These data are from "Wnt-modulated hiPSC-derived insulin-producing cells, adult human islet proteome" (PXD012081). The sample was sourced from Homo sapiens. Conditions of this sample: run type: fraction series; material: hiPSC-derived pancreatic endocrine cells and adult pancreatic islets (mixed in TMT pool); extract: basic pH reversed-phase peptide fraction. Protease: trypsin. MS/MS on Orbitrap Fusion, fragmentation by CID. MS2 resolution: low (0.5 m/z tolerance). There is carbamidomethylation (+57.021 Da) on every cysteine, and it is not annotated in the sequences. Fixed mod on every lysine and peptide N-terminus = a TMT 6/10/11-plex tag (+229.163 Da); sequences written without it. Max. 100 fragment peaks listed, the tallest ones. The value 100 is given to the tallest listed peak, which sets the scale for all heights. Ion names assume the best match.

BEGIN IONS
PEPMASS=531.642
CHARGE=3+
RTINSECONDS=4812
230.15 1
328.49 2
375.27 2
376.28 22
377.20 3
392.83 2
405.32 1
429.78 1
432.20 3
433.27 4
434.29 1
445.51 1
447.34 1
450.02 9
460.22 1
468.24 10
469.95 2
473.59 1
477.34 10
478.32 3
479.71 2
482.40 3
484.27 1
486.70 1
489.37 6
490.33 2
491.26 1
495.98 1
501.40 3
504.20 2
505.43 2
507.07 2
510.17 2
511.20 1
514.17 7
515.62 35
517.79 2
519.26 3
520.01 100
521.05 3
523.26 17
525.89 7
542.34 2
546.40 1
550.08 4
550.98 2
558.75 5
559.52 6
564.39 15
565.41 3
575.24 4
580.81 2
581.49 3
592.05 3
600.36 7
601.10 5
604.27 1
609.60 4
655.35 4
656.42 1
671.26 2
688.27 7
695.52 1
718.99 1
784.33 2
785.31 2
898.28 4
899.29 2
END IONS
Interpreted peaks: y1 (376.28); y1 M+1 (377.20); b6^2+ (392.83); b7^2+ (450.02); y2 (477.34); y2 M+1 (478.32); b8^2+ (515.62); b4 (542.34); y3 (564.39); y3 M+1 (565.41); b10-H2O^2+ (600.36); b5 (655.35); b5 M+1 (656.42)
Proposed sequence: AGAIIENMSTK [firm]
Modifications: only the fixed ones
Monoisotopic mass: 1591.9009 Da
Share of listed intensity explained: 31%
Cleavages seen: 7 of 10
Source protein: Protein wntless homolog (WLS, Q5T9L3)
Taxon: Homo sapiens
Stretches of unproven order: A1-I4